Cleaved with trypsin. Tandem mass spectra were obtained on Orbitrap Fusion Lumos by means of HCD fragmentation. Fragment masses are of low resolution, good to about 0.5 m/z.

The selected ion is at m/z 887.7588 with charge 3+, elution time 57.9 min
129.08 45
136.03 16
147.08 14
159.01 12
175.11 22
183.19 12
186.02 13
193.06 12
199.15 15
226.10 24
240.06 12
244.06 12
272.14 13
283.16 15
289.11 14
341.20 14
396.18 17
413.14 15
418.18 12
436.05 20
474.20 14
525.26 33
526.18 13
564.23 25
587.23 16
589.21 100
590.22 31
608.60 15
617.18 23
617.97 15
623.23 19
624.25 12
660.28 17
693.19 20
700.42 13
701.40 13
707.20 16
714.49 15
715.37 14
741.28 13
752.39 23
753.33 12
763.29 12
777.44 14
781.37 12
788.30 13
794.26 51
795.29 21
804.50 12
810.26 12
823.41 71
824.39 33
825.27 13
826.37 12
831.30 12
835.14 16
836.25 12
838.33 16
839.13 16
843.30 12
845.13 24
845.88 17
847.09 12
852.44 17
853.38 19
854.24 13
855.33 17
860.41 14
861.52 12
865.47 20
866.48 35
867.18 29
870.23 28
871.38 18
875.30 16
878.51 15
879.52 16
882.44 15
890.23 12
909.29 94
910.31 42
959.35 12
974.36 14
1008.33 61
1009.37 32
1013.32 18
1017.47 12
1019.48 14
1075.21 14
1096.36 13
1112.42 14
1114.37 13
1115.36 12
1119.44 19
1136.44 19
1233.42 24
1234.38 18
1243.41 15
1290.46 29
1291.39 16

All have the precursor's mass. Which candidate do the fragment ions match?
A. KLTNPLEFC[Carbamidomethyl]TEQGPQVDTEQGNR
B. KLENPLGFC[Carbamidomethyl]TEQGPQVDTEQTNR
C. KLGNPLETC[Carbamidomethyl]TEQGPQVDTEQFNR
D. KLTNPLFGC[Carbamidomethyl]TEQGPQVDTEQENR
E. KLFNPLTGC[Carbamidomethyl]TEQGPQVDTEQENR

The answer is KLGNPLETC[Carbamidomethyl]TEQGPQVDTEQFNR, option C. Matched b and y ions per candidate: 3 for A, 7 for B, 23 for C, 8 for D and 8 for E.

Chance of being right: 99%
Annotated peaks:
ion	m/z
y7	909.29
y8	1008.33
y6	794.26
y7+i	910.31
y8+i	1009.37
y11	1290.46
y4	564.23
y10	1233.42
b7	752.39
y1	175.11
y6+i	795.29
y5	693.19
y3	436.05
y9-NH3	1119.44
b8	853.38
y9	1136.44
b6	623.23
y10+i	1234.38
b9	1013.32
y11+i	1291.39
b11	1243.41
b4	413.14
y2	289.11
b10	1114.37
b8+i	854.24
b14(2+)	763.29
b7+i	753.33
b10+i	1115.36